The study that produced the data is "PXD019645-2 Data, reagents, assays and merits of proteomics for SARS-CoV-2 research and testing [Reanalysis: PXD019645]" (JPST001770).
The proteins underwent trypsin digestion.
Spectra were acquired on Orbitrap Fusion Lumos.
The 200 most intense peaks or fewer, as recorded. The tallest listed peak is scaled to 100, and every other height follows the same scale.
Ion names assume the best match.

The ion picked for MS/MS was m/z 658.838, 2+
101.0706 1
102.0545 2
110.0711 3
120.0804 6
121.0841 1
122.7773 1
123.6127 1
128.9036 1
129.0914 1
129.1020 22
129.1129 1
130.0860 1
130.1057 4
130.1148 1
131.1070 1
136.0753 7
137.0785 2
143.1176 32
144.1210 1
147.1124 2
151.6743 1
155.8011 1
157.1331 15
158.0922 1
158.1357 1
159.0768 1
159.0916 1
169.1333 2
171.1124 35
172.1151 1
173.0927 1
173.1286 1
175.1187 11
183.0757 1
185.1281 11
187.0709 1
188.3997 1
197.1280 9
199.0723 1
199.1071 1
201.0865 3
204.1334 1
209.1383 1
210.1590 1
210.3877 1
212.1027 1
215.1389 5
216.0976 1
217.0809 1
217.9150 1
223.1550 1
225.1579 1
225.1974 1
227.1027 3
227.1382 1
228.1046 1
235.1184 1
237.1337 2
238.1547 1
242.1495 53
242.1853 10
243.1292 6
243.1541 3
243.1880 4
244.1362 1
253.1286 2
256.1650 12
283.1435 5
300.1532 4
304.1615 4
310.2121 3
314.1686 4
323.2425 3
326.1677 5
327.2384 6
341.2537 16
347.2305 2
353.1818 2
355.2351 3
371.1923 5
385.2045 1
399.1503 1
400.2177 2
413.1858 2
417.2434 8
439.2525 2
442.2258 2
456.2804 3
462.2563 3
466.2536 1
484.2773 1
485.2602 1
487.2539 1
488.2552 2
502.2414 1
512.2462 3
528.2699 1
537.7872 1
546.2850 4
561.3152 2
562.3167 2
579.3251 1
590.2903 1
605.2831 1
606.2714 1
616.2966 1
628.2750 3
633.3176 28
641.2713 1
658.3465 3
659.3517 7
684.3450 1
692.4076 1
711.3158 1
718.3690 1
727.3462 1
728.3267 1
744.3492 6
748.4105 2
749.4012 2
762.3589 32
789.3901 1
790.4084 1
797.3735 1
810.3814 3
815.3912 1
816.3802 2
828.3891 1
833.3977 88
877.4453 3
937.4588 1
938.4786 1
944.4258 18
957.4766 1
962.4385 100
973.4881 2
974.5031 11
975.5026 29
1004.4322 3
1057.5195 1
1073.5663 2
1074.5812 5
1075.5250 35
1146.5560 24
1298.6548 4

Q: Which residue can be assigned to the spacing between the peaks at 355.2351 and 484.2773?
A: It works out to 129.0422, which fits glutamate (E) (residue mass 129.0426).

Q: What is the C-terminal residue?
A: Arginine [R].

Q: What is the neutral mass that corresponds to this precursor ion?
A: (m/z − 1.00728) × 2 = 1315.661 Da.

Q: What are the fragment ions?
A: {"102.0545": "immonium E", "129.1129": "immonium R", "143.1176": "a2", "144.1210": "a2 isotope", "157.1331": "int(LA-CO)", "158.0922": "y1-NH3", "158.1357": "int(LA-CO) isotope", "171.1124": "b2", "172.1151": "b2 isotope", "173.0927": "int(EA-CO)", "175.1187": "y1", "183.0757": "int(EA-H2O)", "185.1281": "int(LA)", "199.0723": "int(ES-H2O)", "201.0865": "int(EA)", "217.0809": "int(ES)", "242.1495": "b3", "243.1541": "b3 isotope", "304.1615": "y2", "314.1686": "int(ALE)", "327.2384": "a4", "355.2351": "b4", "385.2045": "int(ALEA)", "400.2177": "y3-NH3", "417.2434": "y3", "456.2804": "a5", "484.2773": "b5", "528.2699": "y4-H2O", "546.2850": "y4", "616.2966": "y5-NH3", "633.3176": "y5", "684.3450": "b7", "744.3492": "y6-H2O", "762.3589": "y6", "815.3912": "y7-H2O", "816.3802": "y7-NH3", "833.3977": "y7", "944.4258": "y8-H2O", "962.4385": "y8", "1057.5195": "y9-H2O", "1075.5250": "y9", "1146.5560": "y10"}

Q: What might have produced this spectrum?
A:
1. GLALEAESELER (99%)

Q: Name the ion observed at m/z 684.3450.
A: m/z 684.3450 is b7: the first 7 residues (GLALEAE), charge 1+.

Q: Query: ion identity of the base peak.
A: m/z 962.4385 = y8; the last 8 residues (EAESELER), charge 1+.

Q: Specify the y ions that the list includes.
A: y1, y2, y3, y4, y5, y6, y7, y8, y9 and y10.